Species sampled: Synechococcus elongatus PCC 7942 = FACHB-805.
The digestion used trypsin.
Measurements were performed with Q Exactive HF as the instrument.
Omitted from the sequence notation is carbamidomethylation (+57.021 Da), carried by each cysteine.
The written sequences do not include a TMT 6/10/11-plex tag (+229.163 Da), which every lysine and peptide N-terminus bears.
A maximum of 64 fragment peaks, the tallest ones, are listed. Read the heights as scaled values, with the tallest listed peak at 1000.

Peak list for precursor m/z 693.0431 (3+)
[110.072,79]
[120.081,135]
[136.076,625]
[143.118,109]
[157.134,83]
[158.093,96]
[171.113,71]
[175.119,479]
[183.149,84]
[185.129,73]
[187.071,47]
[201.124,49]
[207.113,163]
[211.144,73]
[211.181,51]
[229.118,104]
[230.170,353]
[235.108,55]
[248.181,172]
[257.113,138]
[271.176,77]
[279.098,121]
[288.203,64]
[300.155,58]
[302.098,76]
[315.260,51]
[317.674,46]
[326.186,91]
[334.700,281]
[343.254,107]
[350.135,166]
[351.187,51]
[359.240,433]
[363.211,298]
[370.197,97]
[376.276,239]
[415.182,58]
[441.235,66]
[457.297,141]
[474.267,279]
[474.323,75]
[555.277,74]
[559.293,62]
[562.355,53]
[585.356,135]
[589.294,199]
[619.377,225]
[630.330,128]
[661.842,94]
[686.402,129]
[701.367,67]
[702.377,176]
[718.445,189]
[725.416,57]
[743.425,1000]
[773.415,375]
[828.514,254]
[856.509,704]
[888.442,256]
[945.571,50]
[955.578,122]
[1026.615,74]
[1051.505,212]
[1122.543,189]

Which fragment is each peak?
175.12	y_1
288.20	y_2
359.24	y_3
474.27	y_4
589.29	y_5
702.38	y_6
773.42	y_7
888.44	y_8
1051.51	y_9
1122.54	y_10
343.25	b_1
457.30	b_2
585.36	b_3
686.40	b_4
743.43	b_5
856.51	b_6
955.58	b_7
1026.62	b_8
158.09	y_1-NH3
271.18	y_2-NH3
725.42	b_5-H2O
315.26	a_1
828.51	a_6
143.12	internal-GL-CO
157.13	internal-AI-CO
171.11	internal-GL
185.13	internal-AI
187.07	internal-DA
201.12	internal-ID-CO
207.11	internal-AY-CO
229.12	internal-ID
235.11	internal-AY
279.10	internal-YD
300.16	internal-DAI
302.10	internal-DDA
350.14	internal-AYD
415.18	internal-DAID
136.08	imm. Y
230.17	whole tag

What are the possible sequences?
LNQTGLVAYDAIDDALR
Probability correct: 0.99

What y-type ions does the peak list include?
y1, y2, y3, y4, y5, y6, y7, y8, y9 and y10.

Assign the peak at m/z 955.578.
What appears at m/z 955.578 is b_7, namely the first 7 residues (LNQTGLV), charge 1+.